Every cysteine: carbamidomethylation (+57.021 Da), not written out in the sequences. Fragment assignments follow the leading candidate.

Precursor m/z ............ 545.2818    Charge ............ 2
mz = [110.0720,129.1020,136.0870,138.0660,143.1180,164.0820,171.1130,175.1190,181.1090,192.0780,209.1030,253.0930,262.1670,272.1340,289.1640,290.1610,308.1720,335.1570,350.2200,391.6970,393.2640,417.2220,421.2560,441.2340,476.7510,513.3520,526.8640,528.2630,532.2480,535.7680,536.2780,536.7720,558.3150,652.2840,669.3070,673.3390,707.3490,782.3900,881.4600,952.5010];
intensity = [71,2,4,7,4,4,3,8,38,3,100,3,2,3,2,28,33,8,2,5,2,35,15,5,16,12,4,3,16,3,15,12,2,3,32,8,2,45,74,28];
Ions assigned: 175.1190 -> y1 | 289.1640 -> y2 | 417.2220 -> y3 | 532.2480 -> y4 | 669.3070 -> y5 | 335.1570 -> y5(2+) | 782.3900 -> y6 | 391.6970 -> y6(2+) | 881.4600 -> y7 | 441.2340 -> y7(2+) | 952.5010 -> y8 | 476.7510 -> y8(2+) | 209.1030 -> b2 | 308.1720 -> b3 | 421.2560 -> b4 | 558.3150 -> b5 | 673.3390 -> b6 | 272.1340 -> y2-NH3 | 652.2840 -> y5-NH3 | 290.1610 -> b3-H2O | 181.1090 -> a2 | 393.2640 -> a4 | 536.2780 -> prec-H2O(2+) | 536.7720 -> prec-NH3(2+) | 143.1180 -> AV-CO internal | 171.1130 -> AV internal | 253.0930 -> HD internal | 350.2200 -> VLH internal | 110.0720 -> immonium H
Peptide: HAVLHDQNR, near certain
Chemical formula: C45H72N18O14
Theoretical neutral mass: 1088.5475 Da
Mass error: +1.4 ppm
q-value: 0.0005
Organism: Burkholderia thailandensis
Observed mass: 1088.549 Da
Residues whose order the peaks leave open: none

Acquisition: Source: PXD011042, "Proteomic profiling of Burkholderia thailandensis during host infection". The study covers Homo sapiens and Burkholderia thailandensis. Conditions of this sample: extract: total lysate (input); fraction: gel band 9. Proteins were cut into peptides with trypsin. Instrument = Q Exactive.